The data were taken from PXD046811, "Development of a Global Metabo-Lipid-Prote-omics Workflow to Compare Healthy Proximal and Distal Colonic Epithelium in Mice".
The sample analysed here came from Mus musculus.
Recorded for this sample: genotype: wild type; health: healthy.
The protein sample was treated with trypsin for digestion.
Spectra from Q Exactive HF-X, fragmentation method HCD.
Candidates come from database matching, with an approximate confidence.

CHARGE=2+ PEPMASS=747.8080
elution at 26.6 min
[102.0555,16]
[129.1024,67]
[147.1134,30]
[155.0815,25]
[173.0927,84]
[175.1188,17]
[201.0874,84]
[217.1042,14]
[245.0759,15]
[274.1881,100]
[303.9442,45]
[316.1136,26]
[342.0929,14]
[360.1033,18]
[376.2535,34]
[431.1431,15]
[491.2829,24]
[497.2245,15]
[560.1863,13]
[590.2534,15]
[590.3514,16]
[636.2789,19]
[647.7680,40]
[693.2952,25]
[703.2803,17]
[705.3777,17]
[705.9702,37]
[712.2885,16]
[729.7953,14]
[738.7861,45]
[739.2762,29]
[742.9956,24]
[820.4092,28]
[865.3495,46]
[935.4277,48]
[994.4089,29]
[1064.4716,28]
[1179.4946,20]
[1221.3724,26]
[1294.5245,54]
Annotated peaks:
| m/z | ion |
|---|---|
| 147.1134 | y1 |
| 376.2535 | y3 |
| 491.2829 | y4 |
| 590.3514 | y5 |
| 705.3777 | y6 |
| 820.4092 | y7 |
| 935.4277 | y8 |
| 1064.4716 | y9 |
| 1179.4946 | y10 |
| 590.2534 | y10(2+) |
| 1294.5245 | y11 |
| 647.7680 | y11(2+) |
| 712.2885 | y12(2+) |
| 201.0874 | b2 |
| 316.1136 | b3 |
| 431.1431 | b4 |
| 560.1863 | b5 |
| 129.1024 | y1-H2O |
| 703.2803 | y12-H2O(2+) |
| 173.0927 | a2 |
| 245.0759 | ED internal |
| 342.0929 | EDD-H2O internal |
| 360.1033 | EDD internal |
| 102.0555 | Imm-E |
Peptide matches:
1) AEDDEDDDVDTKK | 0.99
PTMs: none
Formula: C58H91N15O31
Calculated mass: 1493.6005 Da
Intensity explained: 59%
Cleavages seen: 11 of 12
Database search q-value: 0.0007